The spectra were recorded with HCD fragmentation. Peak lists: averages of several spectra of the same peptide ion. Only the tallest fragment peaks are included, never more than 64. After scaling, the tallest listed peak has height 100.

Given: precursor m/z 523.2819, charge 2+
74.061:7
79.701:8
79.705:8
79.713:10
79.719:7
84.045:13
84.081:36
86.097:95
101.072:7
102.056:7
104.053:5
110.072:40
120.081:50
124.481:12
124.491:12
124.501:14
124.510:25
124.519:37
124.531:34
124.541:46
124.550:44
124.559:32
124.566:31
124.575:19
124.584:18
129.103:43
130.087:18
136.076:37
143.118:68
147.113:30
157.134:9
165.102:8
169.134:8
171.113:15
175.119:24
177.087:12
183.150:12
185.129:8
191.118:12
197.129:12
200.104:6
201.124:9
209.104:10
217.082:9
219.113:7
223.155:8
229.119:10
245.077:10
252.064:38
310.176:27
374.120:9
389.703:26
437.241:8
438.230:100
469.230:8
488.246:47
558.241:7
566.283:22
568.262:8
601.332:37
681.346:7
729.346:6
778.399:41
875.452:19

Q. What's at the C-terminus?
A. It is lysine (K).

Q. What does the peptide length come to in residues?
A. Residues: 9.

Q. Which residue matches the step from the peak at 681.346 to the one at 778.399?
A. Peak-to-peak difference 97.053; matches proline (P), residue mass 97.053.

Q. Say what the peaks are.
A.
  147.113 y1
  310.176 y2
  568.262 y4
  681.346 y5
  778.399 y6
  389.703 y6²⁺
  875.452 y7
  438.230 y7²⁺
  171.113 b2
  129.103 y1-H2O
  130.087 y1-NH3
  143.118 a2
  437.241 internal-PPIE
  469.230 internal-PIEE
  566.283 internal-PPIEE
  729.346 internal-PPIEEY
  84.045 imm E-H2O
  84.081 imm K-NH3
  86.097 imm L/I
  102.056 imm E
  136.076 imm Y

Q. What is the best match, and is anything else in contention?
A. GLPPIEEYK
Assignment confidence: very strong

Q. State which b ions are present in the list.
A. b2.

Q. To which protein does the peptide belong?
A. Glycerol-3-phosphate transporter (glpT, P08194), residues 216 to 224.

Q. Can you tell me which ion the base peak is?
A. Ion: y7²⁺. m/z: 438.230. Corresponds to the last 7 residues (PPIEEYK), charge 2+.